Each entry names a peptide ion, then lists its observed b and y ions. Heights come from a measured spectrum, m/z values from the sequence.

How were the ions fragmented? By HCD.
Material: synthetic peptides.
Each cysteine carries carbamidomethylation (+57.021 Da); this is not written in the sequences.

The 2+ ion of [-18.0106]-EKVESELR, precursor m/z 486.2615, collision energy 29
175.119 130 y1
240.134 749 b2
288.203 360 y2
339.203 490 b3
366.698 20 y6++
417.246 130 y3
430.745 40 y7++
468.245 210 b4
504.278 729 y4
555.277 40 b5
633.320 999 y5
684.320 60 b6
732.389 849 y6
797.404 20 b7

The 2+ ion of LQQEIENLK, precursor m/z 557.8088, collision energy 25
147.113 40 y1
242.150 729 b2
260.197 30 y2
370.208 90 b3
374.240 70 y3
437.237 70 y7++
499.251 50 b4
501.267 170 y8++
503.282 150 y4
612.335 20 b5
616.366 140 y5
745.409 240 y6
873.468 999 y7
968.505 10 b8
1001.526 20 y8

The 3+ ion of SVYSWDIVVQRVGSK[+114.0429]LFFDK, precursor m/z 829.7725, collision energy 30
147.113 40 y1
187.108 340 b2
262.140 60 y2
350.171 120 b3
409.208 110 y3
437.203 90 b4
556.277 100 y4
655.864 30 y10++
669.361 40 y5
719.894 130 y11++
769.428 330 y12++
818.962 490 y13++
875.504 420 y14++
911.499 40 y6
933.018 769 y15++
1026.057 619 y16++
1055.552 60 y8
1069.573 999 y17++
1151.105 989 y18++
1154.620 30 y9
1310.722 30 y10

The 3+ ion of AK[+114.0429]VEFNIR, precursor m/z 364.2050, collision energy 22
175.119 140 y1
201.627 20 y3++
271.650 60 b4++
275.161 80 y4++
288.203 290 y2
314.182 310 b2
389.216 60 y6++
402.246 669 y3
413.251 210 b3
510.285 60 y7++
542.293 270 b4
549.314 999 y4
678.357 440 y5
689.362 80 b5
777.425 160 y6

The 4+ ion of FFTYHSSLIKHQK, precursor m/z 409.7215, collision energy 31
147.113 220 y1
206.619 110 y3++
270.666 70 y4++
275.171 200 y2
295.144 110 b2
327.208 80 y5++
359.877 200 y9+++
383.750 60 y6++
396.192 50 b3
412.230 699 y3
414.231 200 y10+++
427.266 60 y7++
447.914 240 y11+++
470.782 300 y8++
496.937 160 y12+++
539.312 999 y9++
540.325 549 y4
612.824 20 b10++
620.844 470 y10++
653.409 180 y5
671.367 250 y11++
681.354 20 b11++
766.493 90 y6
853.525 170 y7
940.557 380 y8
1077.616 20 y9

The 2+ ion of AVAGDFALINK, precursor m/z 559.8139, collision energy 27
147.113 40 y1
171.113 999 b2
242.150 160 b3
261.156 210 y2
299.171 30 b4
374.240 150 y3
414.198 30 b5
474.761 60 y9++
487.324 90 y4
524.295 30 y10++
558.361 100 y5
561.267 10 b6
632.304 10 b7
705.429 100 y6
745.388 10 b8
820.456 70 y7
877.478 260 y8
948.515 819 y9

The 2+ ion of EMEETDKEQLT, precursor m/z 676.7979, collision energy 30
120.066 999 y1
233.150 849 y2
261.090 779 b2
361.208 70 y3
390.133 320 b3
519.176 90 b4
560.727 160 b9++
612.277 40 y10++
618.346 200 y5
620.223 60 b5
733.373 310 y6
735.250 80 b6
834.420 659 y7
863.345 50 b7
963.463 400 y8
992.388 350 b8
1092.505 599 y9
1120.446 809 b9
1233.530 80 b10

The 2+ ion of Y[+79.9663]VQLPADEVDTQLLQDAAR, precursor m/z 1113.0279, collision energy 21
175.119 80 y1
246.156 50 y2
317.193 70 y3
343.105 90 b2
432.220 110 y4
471.164 589 b3
560.279 190 y5
584.248 819 b4
673.363 160 y6
752.338 30 b6
786.447 120 y7
821.408 300 y15++
877.950 360 y16++
914.505 80 y8
941.979 340 y17++
996.407 60 b8
1015.553 110 y9
1095.476 190 b9
1130.580 220 y10
1210.503 50 b10
1229.648 90 y11
1311.550 50 b11
1358.691 80 y12
1439.609 20 b12
1473.718 70 y13
1552.693 80 b13
1641.808 999 y15
1665.777 60 b14
1754.892 60 y16
1793.836 60 b15